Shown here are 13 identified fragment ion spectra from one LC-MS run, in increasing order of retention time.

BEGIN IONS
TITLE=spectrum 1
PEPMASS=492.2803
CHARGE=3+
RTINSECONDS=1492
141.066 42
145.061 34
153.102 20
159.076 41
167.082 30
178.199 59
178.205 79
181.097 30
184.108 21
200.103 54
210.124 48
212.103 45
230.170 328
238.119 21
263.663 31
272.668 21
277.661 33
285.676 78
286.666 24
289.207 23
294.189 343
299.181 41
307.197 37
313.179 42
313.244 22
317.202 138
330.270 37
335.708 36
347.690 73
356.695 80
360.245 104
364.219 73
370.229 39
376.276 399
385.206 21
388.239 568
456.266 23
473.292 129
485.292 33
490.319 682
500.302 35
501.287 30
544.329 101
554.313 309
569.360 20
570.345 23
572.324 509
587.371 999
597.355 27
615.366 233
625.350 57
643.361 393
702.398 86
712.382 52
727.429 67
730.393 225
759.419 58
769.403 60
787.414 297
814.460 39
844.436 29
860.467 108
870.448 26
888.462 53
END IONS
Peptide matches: {"[+229.1629]-SAPSASGTPNK[+229.1629]": 0.99}
Monoisotopic mass: 1473.8193 Da; Precursor mass error: -0.2 ppm; Intensity explained: 88%; Bond coverage: 10 of 10; Source protein: Caldesmon 1 (Cald1, E9QA15); Taxon: Mus musculus; Precursor neutral mass: 1473.819 Da
Fragment annotation: y3+ = 587.371, y2+ = 490.319, b2+ = 388.239, b4+ = 572.324, y1+ = 376.276, b5+ = 643.361, y3++ = 294.189, tag ion = 230.170, b4-H2O+ = 554.313, b7+ = 787.414, a5+ = 615.366, b6+ = 730.393, b1+ = 317.202, y2-NH3+ = 473.292, a8+ = 860.467, a2+ = 360.245, a4+ = 544.329, a6+ = 702.398, y3-NH3++ = 285.676, y5-H2O++ = 364.219, y5-H2O+ = 727.429, b7-H2O+ = 769.403, a7+ = 759.419, b5-H2O+ = 625.350, b8+ = 888.462, b6-H2O+ = 712.382, internal PN = 212.103, internal SA-H2O = 141.066, internal SA = 159.076, y6-H2O+ = 814.460, b2-H2O+ = 370.229, y4-H2O++ = 335.708, internal SG = 145.061, b3+ = 485.292, b8-H2O+ = 870.448, y3-NH3+ = 570.345, a1+ = 289.207, internal PN-CO = 184.108, y3-H2O+ = 569.360

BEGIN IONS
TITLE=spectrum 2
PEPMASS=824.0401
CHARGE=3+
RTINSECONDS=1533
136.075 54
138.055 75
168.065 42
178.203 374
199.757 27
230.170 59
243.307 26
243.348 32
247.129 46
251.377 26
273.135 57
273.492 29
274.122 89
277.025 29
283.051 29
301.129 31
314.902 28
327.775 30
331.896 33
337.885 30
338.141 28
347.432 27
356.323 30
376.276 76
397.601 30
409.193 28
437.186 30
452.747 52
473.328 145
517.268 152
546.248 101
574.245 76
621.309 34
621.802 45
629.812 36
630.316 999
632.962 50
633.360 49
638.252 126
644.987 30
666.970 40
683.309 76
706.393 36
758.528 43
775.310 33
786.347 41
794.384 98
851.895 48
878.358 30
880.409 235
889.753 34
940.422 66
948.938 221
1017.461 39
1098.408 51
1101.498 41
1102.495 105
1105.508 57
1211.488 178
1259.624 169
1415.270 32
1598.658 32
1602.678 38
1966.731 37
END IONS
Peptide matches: {"IC[+57.0215]YHHGDNVDPEERDC[+57.0215]PK[+229.1629]": 0.99}
Monoisotopic mass: 2469.1004 Da; Precursor mass error: -0.8 ppm; Intensity explained: 63%; Bond coverage: 13 of 17; Source protein: Peroxisomal sarcosine oxidase (Pipox, Q9D826); Taxon: Mus musculus; Precursor neutral mass: 2469.098 Da
Fragment annotation: y8++ = 630.316, y13++ = 880.409, y14++ = 948.938, b10+ = 1211.488, y8+ = 1259.624, y6++ = 517.268, y2+ = 473.328, a4+ = 546.248, y11++ = 794.384, b2+ = 274.122, b4+ = 574.245, y1+ = 376.276, y14-NH3++ = 940.422, tag ion = 230.170, internal YH-CO = 273.135, immonium Y = 136.075, y5++ = 452.747, y3+ = 633.360, y12++ = 851.895, y8-NH3++ = 621.802, y17+++ = 786.347, y15++ = 1017.461, y8-H2O++ = 621.309, b13-NH3++ = 775.310, internal YH = 301.129, b3+ = 437.186, a3+ = 409.193

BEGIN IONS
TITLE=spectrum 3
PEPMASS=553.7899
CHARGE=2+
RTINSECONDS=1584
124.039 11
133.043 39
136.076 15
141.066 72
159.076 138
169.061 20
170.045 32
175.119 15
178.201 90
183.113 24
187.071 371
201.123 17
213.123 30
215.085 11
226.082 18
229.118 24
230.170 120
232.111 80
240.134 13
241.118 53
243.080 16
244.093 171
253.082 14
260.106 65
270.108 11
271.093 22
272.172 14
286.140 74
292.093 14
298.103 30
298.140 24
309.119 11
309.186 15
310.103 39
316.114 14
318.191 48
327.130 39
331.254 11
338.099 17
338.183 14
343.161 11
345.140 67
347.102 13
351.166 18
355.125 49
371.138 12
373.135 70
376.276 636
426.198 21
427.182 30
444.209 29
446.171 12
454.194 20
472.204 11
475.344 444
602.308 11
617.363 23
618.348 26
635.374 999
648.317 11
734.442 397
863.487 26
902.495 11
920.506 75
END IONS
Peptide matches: {"GEGEVC[+57.0215]VK[+229.1629]": 0.99}
Monoisotopic mass: 1105.5640 Da; Precursor mass error: +1.1 ppm; Intensity explained: 84%; Bond coverage: 6 of 7; Source protein: Long-chain-fatty-acid--CoA ligase 1 (Acsl1, P41216); Taxon: Mus musculus; Precursor neutral mass: 1105.565 Da
Fragment annotation: y3+ = 635.374, y1+ = 376.276, y2+ = 475.344, y4+ = 734.442, b2+ = 187.071, b3+ = 244.093, a2+ = 159.076, tag ion = 230.170, internal VC[+57.0215]-CO = 232.111, y6+ = 920.506, internal GEV = 286.140, b4+ = 373.135, a4+ = 345.140, internal VC[+57.0215] = 260.106, b4-H2O+ = 355.125, immonium C(cam) = 133.043, internal EGE-H2O = 298.103, a5+ = 444.209, y3-NH3+ = 618.348, y5+ = 863.487, internal EV = 229.118, y3-H2O+ = 617.363, b2-H2O+ = 169.061, b5-H2O+ = 454.194, b3-H2O+ = 226.082, internal EV-CO = 201.123, internal EGE = 316.114, internal GEVC[+57.0215] = 446.171, b5+ = 472.204, y6-H2O+ = 902.495

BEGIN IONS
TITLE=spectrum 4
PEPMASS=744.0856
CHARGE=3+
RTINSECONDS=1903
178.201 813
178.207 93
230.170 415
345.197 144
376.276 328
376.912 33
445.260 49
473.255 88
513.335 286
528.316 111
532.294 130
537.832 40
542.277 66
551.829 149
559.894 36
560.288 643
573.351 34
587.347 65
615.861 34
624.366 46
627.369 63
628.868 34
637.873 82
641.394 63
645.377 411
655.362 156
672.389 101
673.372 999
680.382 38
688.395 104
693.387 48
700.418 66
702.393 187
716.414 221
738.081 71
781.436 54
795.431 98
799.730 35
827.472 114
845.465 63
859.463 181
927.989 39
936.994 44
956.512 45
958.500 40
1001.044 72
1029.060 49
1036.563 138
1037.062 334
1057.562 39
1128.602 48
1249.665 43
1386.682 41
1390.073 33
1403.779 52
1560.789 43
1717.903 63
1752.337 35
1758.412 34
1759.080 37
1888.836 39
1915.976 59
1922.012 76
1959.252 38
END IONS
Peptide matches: {"[+229.1629]-KK[+229.1629]EEEATEWQHK[+229.1629]": 0.95}
Monoisotopic mass: 2229.2362 Da; Precursor mass error: -0.6 ppm; Intensity explained: 31%; Bond coverage: 9 of 11; Source protein: Radixin (Rdx, P26043); Taxon: Mus musculus; Precursor neutral mass: 2229.235 Da
Fragment annotation: tag ion = 230.170, y1+ = 376.276, y2+ = 513.335, b8++ = 702.393, b10++ = 859.463, b5++ = 551.829, y4+ = 827.472, b9++ = 795.431, b7++ = 637.873, parent-H2O+++ = 738.081, b6++ = 587.347, y3+ = 641.394, b10+ = 1717.903, b8+ = 1403.779, b8-H2O++ = 693.387, y7+ = 1128.602, y3-NH3+ = 624.366, y5+ = 956.512, y11++ = 936.994, y9+ = 1386.682, b11++ = 927.989, y6+ = 1057.562, b7-H2O++ = 628.868

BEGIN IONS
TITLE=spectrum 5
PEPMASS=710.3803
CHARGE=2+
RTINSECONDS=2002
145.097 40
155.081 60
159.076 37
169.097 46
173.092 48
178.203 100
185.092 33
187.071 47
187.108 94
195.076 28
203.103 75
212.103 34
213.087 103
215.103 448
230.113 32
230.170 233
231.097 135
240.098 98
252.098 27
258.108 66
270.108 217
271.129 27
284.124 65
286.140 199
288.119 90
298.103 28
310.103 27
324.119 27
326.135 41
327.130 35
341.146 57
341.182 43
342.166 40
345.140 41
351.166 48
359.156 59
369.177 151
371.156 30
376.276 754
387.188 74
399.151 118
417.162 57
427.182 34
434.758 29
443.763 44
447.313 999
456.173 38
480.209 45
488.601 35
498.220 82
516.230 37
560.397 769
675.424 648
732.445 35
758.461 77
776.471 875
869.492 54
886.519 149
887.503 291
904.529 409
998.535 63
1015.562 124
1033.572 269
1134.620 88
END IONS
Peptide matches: {"VDATEQTDLAK[+229.1629]": 0.99}
Monoisotopic mass: 1418.7456 Da; Precursor mass error: +0.3 ppm; Intensity explained: 88%; Bond coverage: 9 of 10; Source protein: Protein disulfide-isomerase A4 (Pdia4, P08003); Taxon: Mus musculus; Precursor neutral mass: 1418.746 Da
Fragment annotation: y2+ = 447.313, y5+ = 776.471, y3+ = 560.397, y1+ = 376.276, y4+ = 675.424, b2+ = 215.103, y6+ = 904.529, y6-NH3+ = 887.503, y7+ = 1033.572, tag ion = 230.170, internal DAT-H2O = 270.108, b3+ = 286.140, b4-H2O+ = 369.177, y6-H2O+ = 886.519, internal TE = 231.097, y7-H2O+ = 1015.562, internal TE-H2O = 213.087, internal EQ-H2O = 240.098, a2+ = 187.108, internal DAT = 288.119, y8+ = 1134.620, b5-H2O+ = 498.220, y5-H2O+ = 758.461, internal TE-CO = 203.103, b4+ = 387.188, internal EQ = 258.108, internal AT-H2O = 155.081, internal TEQ = 359.156, internal TEQ-H2O = 341.146, internal DATE = 417.162, internal AT = 173.092, internal DA = 187.071, y6-H2O++ = 443.763, internal QTD = 345.140, internal AT-CO = 145.097, b5+ = 516.230, internal DA-CO = 159.076, internal QTD-H2O = 327.130, internal QT-H2O = 212.103, internal QT = 230.113

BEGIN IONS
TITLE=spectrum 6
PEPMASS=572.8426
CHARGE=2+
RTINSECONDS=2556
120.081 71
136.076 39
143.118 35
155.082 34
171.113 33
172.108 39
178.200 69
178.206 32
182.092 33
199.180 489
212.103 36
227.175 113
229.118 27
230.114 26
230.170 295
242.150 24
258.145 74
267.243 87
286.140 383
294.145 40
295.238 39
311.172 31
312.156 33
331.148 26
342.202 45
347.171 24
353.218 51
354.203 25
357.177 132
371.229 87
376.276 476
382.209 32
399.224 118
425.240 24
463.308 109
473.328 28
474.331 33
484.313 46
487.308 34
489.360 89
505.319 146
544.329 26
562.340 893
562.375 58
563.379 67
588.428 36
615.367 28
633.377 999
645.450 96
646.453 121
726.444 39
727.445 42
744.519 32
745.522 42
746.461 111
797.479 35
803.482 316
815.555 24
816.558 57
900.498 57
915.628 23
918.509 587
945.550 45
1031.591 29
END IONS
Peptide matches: {"IIDGLAGEK[+229.1629]": 0.99}
Monoisotopic mass: 1143.6702 Da; Precursor mass error: +0.4 ppm; Intensity explained: 74%; Bond coverage: 8 of 8; Source protein: von Willebrand factor A domain-containing protein 8 (Vwa8, Q8CC88); Taxon: Mus musculus; Precursor neutral mass: 1143.671 Da
Fragment annotation: y4+ = 633.377, y3+ = 562.340, y7+ = 918.509, a2+ = 199.180, y1+ = 376.276, internal IDG = 286.140, y6+ = 803.482, tag ion = 230.170, y2+ = 505.319, internal DGLA = 357.177, b4+ = 399.224, b2+ = 227.175, y5+ = 746.461, a4+ = 371.229, y7-H2O+ = 900.498, b3+ = 342.202, internal GL-CO = 143.118, y2-H2O+ = 487.308, internal GL = 171.113, y8+ = 1031.591, y4-H2O+ = 615.367, internal ID = 229.118, y3-H2O+ = 544.329, internal GLA = 242.150

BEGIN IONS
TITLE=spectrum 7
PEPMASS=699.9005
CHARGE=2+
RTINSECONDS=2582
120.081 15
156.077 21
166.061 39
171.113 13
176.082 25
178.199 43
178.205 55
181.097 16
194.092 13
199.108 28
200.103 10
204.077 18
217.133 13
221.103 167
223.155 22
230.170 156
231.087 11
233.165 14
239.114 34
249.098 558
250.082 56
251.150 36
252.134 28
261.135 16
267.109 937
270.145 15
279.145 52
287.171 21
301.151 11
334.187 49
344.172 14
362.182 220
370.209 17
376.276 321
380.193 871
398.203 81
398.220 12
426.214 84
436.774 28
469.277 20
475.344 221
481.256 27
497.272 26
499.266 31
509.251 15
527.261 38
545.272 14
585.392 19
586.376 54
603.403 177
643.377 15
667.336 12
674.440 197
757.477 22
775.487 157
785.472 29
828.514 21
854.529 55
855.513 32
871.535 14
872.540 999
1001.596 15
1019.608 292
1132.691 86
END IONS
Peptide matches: {"EHLFPTAQVK[+229.1629]": 0.99}
Monoisotopic mass: 1397.7870 Da; Precursor mass error: -0.4 ppm; Intensity explained: 87%; Bond coverage: 8 of 9; Source protein: Short-chain specific acyl-CoA dehydrogenase, mitochondrial (Acads, Q07417); Taxon: Mus musculus; Precursor neutral mass: 1397.786 Da
Fragment annotation: y6+ = 872.540, b2+ = 267.109, b3+ = 380.193, b2-H2O+ = 249.098, y1+ = 376.276, y7+ = 1019.608, y2+ = 475.344, b3-H2O+ = 362.182, y4+ = 674.440, y3+ = 603.403, y5+ = 775.487, tag ion = 230.170, y8+ = 1132.691, internal PTAQ = 398.203, y6-H2O+ = 854.529, y3-NH3+ = 586.376, b4+ = 527.261, internal HL = 251.150, a2+ = 239.114, y6-NH3+ = 855.513, a4+ = 499.266, internal PTA-H2O = 252.134, internal PT = 199.108, y6++ = 436.774, internal PTAQV = 497.272, y5-H2O+ = 757.477, internal HL-CO = 223.155, y3-H2O+ = 585.392, internal PT-H2O = 181.097, internal PTA = 270.145, immonium F = 120.081, b4-H2O+ = 509.251, y7-H2O+ = 1001.596, internal PT-CO = 171.113, internal HLF = 398.220, internal TAQ = 301.151, internal AQ = 200.103

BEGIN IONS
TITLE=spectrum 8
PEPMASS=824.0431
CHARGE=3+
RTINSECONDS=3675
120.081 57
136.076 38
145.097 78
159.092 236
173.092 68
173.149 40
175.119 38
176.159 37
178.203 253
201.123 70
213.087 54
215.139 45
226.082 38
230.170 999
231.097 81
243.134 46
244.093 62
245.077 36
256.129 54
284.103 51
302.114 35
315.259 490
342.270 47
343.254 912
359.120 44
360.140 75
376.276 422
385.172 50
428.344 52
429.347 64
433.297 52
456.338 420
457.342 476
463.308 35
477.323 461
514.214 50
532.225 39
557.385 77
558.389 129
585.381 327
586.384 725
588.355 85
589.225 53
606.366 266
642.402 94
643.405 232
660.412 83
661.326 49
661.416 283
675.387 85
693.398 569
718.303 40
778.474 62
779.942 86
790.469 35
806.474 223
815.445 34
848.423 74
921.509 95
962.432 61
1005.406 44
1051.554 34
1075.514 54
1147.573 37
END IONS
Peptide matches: {"TATEEWGTEDWNEDLSETK[+229.1629]": 0.99}
Monoisotopic mass: 2469.1022 Da; Precursor mass error: +2.1 ppm; Intensity explained: 40%; Bond coverage: 10 of 18; Precursor neutral mass: 2469.107 Da
Fragment annotation: tag ion = 230.170, y4+ = 693.398, y2+ = 477.323, y1+ = 376.276, y3+ = 606.366, immonium W = 159.092, y5+ = 806.474, y6+ = 921.509, y3-H2O+ = 588.355, y4-H2O+ = 675.387, a2+ = 145.097, internal TEE = 360.140, b2+ = 173.092, b3-H2O+ = 256.129, b4-H2O+ = 385.172, b5-H2O+ = 514.214, internal NED = 359.120, b9+ = 1005.406, b6+ = 718.303, b5+ = 532.225, y8-NH3+ = 1147.573

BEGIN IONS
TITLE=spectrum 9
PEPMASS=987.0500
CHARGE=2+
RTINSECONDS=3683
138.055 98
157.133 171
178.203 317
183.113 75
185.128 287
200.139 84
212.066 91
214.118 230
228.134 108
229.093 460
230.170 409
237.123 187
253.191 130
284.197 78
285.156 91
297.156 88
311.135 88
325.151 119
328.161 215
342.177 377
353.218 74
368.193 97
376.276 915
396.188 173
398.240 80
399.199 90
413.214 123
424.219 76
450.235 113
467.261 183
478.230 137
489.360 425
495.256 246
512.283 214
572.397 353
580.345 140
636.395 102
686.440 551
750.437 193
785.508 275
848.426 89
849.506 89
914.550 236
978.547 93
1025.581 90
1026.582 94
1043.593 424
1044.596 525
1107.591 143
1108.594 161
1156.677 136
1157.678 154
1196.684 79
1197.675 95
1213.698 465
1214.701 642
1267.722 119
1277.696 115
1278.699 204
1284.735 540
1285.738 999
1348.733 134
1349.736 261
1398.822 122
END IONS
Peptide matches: {"LAVNNIAGIEEVNM[+15.9949]IK[+229.1629]": 0.99}
Monoisotopic mass: 1972.0866 Da; Precursor mass error: -0.6 ppm; Intensity explained: 63%; Bond coverage: 13 of 15; Source protein: Transcription factor BTF3 homolog 4 (Btf3l4, Q9CQH7); Taxon: Mus musculus; Precursor neutral mass: 1972.085 Da
Fragment annotation: y1+ = 376.276, y9-CH4SO+ iso1 = 1214.701, y4-CH4SO+ = 686.440, y10-CH4SO+ = 1284.735, y7-CH4SO+ iso1 = 1044.596, y9-CH4SO+ = 1213.698, y2+ = 489.360, y7-CH4SO+ = 1043.593, tag ion = 230.170, internal NNI = 342.177, y3-CH4SO+ = 572.397, b2+ = 185.128, y5-CH4SO+ = 785.508, b5-NH3+ = 495.256, y6-CH4SO+ = 914.550, internal VNN = 328.161, b5+ = 512.283, y4+ = 750.437, a2+ = 157.133, y7+ iso1 = 1108.594, y8-CH4SO+ iso1 = 1157.678, y7+ = 1107.591, y8-CH4SO+ = 1156.677, y10+ = 1348.733, internal NNIA = 413.214, y9+ = 1277.696, y3+ = 636.395, y6+ = 978.547, internal AVN = 285.156, internal AVNN = 399.199, y5+ = 849.506, b4+ = 398.240, b3+ = 284.197

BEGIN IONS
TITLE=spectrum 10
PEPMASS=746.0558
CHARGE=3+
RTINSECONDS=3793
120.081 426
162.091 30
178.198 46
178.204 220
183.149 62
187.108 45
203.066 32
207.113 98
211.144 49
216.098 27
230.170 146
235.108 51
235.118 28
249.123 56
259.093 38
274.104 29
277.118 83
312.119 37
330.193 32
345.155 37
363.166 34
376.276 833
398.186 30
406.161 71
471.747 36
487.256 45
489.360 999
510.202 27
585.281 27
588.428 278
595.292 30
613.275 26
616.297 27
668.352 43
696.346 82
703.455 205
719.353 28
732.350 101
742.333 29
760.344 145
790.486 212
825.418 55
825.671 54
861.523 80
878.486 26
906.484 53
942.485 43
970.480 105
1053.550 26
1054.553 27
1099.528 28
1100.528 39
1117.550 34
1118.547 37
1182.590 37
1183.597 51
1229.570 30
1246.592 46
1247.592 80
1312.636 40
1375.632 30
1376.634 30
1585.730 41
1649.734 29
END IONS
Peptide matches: {"FSQM[+15.9949]LHPIFEEASDVIK[+229.1629]": 0.99}
Monoisotopic mass: 2235.1448 Da; Precursor mass error: +0.3 ppm; Intensity explained: 84%; Bond coverage: 13 of 16; Source protein: Endoplasmic reticulum resident protein 44 (Erp44, Q9D1Q6); Taxon: Mus musculus; Precursor neutral mass: 2235.146 Da
Fragment annotation: y2+ = 489.360, y1+ = 376.276, immonium F = 120.081, y3+ = 588.428, y5+ = 790.486, y4+ = 703.455, tag ion = 230.170, b6+ = 760.344, b8+ = 970.480, a6+ = 732.350, a2+ = 207.113, internal FE = 277.118, b6-CH4SO+ = 696.346, y6+ = 861.523, internal FEE = 406.161, internal PI-CO = 183.149, internal FE-CO = 249.123, b8-CH4SO+ = 906.484, b2+ = 235.108, b10-CH4SO+ iso1 = 1183.597, internal PI = 211.144, b10+ = 1246.592, internal PIFE = 487.256, a8+ = 942.485, b9-NH3+ = 1100.528, internal EE = 259.093, b3-H2O+ = 345.155, b9+ iso1 = 1118.547, b10-CH4SO+ = 1182.590, b3+ = 363.166, b9+ = 1117.550, internal SD = 203.066, internal M[+15.9949]LH = 398.186, b10-NH3+ = 1229.570, b11+ iso1 = 1376.634, b11+ = 1375.632, b6-H2O+ = 742.333, internal ASD = 274.104, internal HP = 235.118, b9-CH4SO+ iso1 = 1054.553, b4+ = 510.202, internal PIFEE = 616.297, internal SQ = 216.098, b9-CH4SO+ = 1053.550

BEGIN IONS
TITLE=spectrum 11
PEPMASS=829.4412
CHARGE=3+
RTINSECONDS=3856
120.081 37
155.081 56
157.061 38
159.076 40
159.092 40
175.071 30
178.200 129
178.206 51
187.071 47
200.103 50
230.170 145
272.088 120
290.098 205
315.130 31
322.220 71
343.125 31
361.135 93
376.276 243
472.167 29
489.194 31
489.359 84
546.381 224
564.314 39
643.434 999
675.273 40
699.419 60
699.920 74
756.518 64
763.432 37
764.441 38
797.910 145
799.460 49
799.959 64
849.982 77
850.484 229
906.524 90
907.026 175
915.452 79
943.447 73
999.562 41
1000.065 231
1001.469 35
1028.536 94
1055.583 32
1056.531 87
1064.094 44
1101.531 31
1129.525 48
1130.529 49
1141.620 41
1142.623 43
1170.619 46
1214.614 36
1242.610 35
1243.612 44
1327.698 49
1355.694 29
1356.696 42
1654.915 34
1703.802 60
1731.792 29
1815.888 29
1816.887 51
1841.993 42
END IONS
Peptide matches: {"SSDAQWLTAEERDQLIPGLK[+229.1629]": 0.99}
Monoisotopic mass: 2485.3016 Da; Precursor mass error: +0.1 ppm; Intensity explained: 61%; Bond coverage: 13 of 19; Source protein: Pterin-4-alpha-carbinolamine dehydratase 2 (Pcbd2, Q9CZL5); Taxon: Mus musculus; Precursor neutral mass: 2485.302 Da
Fragment annotation: y4+ = 643.434, y1+ = 376.276, y3+ = 546.381, b3+ = 290.098, y14++ iso1 = 907.026, tag ion = 230.170, b3-H2O+ = 272.088, b4+ = 361.135, y14++ = 906.524, y2+ = 489.359, y13++ = 849.982, y10++ iso1 = 699.920, y4++ = 322.220, y12++ iso1 = 799.959, y5+ = 756.518, y10++ = 699.419, internal PG = 155.081, internal AQ = 200.103, y12++ = 799.460, internal DA = 187.071, y15++ = 999.562, immonium W = 159.092, internal DA-CO = 159.076, b6+ = 675.273, b2-H2O+ = 157.061, b4-H2O+ = 343.125, b5+ = 489.194, internal DAQ = 315.130, b2+ = 175.071, b5-NH3+ = 472.167

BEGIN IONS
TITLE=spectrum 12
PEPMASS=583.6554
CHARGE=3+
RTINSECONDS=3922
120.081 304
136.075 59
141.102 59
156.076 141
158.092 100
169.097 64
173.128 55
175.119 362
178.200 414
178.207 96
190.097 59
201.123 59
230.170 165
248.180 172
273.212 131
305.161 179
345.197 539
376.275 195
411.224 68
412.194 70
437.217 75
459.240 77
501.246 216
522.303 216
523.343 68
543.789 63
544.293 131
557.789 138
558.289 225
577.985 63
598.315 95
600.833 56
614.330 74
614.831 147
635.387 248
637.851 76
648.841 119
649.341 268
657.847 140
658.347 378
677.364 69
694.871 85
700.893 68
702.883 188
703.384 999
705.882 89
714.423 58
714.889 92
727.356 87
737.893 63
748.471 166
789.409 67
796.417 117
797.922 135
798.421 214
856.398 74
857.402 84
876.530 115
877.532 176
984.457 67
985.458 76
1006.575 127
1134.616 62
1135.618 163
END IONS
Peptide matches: {"[+229.1629]-N[+0.9840]NREEQIISLFR": 0.99}
Monoisotopic mass: 1747.9420 Da; Precursor mass error: +1.4 ppm; Intensity explained: 43%; Bond coverage: 9 of 11; Source protein: Endoribonuclease LACTB2 (Lactb2, Q99KR3); Taxon: Mus musculus; Precursor neutral mass: 1747.944 Da
Fragment annotation: b1+ = 345.197, y1+ = 175.119, immonium F = 120.081, y5+ = 635.387, y4+ = 522.303, b6++ = 501.246, y11++ = 702.883, y2-NH3+ = 305.161, y6+ = 748.471, tag ion = 230.170, b9++ = 657.847, b7++ = 557.789, b9-H2O++ = 648.841, y7+ = 876.530, y1-NH3+ = 158.092, b3-NH3+ = 598.315, b10-NH3++ = 705.882, b4-NH3+ = 727.356, b2+ = 459.240, b6-NH3+ iso1 = 985.458, b5++ = 437.217, b5-NH3+ = 856.398, b8++ = 614.330, b6-NH3+ = 984.457, y9+ = 1134.616, internal IS = 201.123, internal IS-CO = 173.128

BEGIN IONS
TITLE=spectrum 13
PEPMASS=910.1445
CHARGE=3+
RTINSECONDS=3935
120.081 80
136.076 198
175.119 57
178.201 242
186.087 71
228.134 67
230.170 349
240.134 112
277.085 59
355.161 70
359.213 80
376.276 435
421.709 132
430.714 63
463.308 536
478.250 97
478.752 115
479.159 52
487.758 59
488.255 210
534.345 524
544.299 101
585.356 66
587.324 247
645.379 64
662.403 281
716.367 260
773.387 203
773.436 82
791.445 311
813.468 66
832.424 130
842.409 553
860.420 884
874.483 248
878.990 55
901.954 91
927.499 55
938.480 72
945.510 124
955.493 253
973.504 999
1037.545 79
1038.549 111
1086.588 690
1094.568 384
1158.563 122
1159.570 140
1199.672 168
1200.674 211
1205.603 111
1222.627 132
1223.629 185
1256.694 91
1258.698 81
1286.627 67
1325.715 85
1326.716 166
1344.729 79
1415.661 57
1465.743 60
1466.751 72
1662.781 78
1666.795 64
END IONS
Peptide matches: {"[+229.1629]-EEVEGSLLLGSVQGYM[+15.9949]EQASK[+229.1629]": 0.99}
Monoisotopic mass: 2727.4043 Da; Precursor mass error: +2.7 ppm; Intensity explained: 81%; Bond coverage: 18 of 20; Source protein: Apolipoprotein C-III (Apoc3, P33622); Taxon: Mus musculus; Precursor neutral mass: 2727.412 Da
Fragment annotation: b7+ = 973.504, b6+ = 860.420, b8+ = 1086.588, b6-H2O+ = 842.409, y2+ = 463.308, y3+ = 534.345, y1+ = 376.276, y8-CH4SO+ = 1094.568, tag ion = 230.170, y5+ = 791.445, y4+ = 662.403, b4+ = 716.367, b7-H2O+ = 955.493, y6-CH4SO+ = 874.483, b3+ = 587.324, b9+ iso1 = 1200.674, b2+ = 488.255, b5+ = 773.387, immonium Y = 136.076, y9-CH4SO+ iso1 = 1223.629, b9+ = 1199.672, y8+ iso1 = 1159.570, y9-CH4SO+ = 1222.627, a6+ = 832.424, a7+ = 945.510, y8+ = 1158.563, b10+ = 1256.694, b11-H2O+ = 1325.715, y5-H2O+ = 773.436, b1+ = 359.213, y7-CH4SO+ = 1037.545, y12-CH4SO+ iso1 = 1466.751, y6+ = 938.480, internal QG = 186.087, internal VQ = 228.134, y9+ = 1286.627, y4-NH3+ = 645.379, y12-CH4SO+ = 1465.743, internal M[+15.9949]E = 277.085

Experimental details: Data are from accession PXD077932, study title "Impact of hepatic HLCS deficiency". This one is from Mus musculus. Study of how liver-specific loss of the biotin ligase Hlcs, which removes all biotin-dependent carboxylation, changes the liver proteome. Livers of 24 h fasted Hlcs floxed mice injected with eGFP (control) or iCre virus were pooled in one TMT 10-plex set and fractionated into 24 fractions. Peptides were generated by digestion with trypsin. These are HCD spectra acquired on Orbitrap Fusion Lumos.